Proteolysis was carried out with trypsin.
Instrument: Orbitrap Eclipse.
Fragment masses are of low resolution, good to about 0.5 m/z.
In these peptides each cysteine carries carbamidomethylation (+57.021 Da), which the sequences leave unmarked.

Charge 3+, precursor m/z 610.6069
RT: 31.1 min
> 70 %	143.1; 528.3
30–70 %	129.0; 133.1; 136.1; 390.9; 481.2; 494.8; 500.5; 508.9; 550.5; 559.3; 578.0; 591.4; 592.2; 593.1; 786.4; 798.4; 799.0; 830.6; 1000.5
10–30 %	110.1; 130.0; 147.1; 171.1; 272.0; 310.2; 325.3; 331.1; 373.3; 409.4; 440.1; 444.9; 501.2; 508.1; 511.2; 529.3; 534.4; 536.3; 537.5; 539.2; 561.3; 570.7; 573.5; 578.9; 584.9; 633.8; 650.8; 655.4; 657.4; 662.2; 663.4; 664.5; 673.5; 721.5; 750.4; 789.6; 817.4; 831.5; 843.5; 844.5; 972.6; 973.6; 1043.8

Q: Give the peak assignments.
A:
528.3  y4
657.4  y5
843.5  y6
972.6  y7
750.4  y12++
830.6  y13++
171.1  b2
331.1  b3
511.2  y4-NH3
143.1  a2
110.1  immonium H
529.3  y4 M+1
844.5  y6 M+1

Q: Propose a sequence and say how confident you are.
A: GLCATM(ox)HAEWEPQQR, almost certain, 99%

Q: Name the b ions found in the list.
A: b2 and b3.

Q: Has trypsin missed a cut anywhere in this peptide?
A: None.

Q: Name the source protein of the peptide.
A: Transmembrane protein (TGME49_213610, S8F907), residues 790 to 804.